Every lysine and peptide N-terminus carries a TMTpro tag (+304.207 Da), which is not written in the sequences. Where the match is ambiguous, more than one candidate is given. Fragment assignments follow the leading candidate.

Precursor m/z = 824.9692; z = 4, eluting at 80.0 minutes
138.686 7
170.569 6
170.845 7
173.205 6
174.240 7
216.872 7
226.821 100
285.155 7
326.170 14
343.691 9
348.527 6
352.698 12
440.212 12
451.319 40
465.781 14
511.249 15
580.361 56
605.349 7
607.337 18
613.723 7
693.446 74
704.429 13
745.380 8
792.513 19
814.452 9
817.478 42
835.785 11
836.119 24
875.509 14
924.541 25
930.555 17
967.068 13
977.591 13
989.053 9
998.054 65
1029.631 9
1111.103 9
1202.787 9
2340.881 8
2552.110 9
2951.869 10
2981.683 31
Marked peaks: 451.319 [y1 +K]; 580.361 [y2 +E]; 693.446 [y3 +L]; 792.513 [y4 +V]; 977.591 [y6 +NA]; 607.337 [b3 +SNT]; 817.478 [b5 +PI]; 930.555 [b6 +L]; 1029.631 [b7 +V]; 924.541 [b12++]; 998.054 [b13++ +M(ox)]; 1111.103 [b15++ +PE]; 989.053 [b13-H2O++]; 285.155 [internal-VNA]; 326.170 [internal-PEV]; 440.212 [internal-PEVN]; 511.249 [internal-PEVNA]; 704.429 [internal-VDGK]
Call: SNTPILVDGKDVM(ox)PEVNAVLEK (prob. 0.50); SNTPIIVDGKDVM(ox)PEVNAVLEK (prob. 0.50)
Leucine and isoleucine cannot be told apart here.
Measured neutral mass: 3295.848 Da

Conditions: For digestion, trypsin was used. Acquisition was done on Orbitrap Fusion Lumos.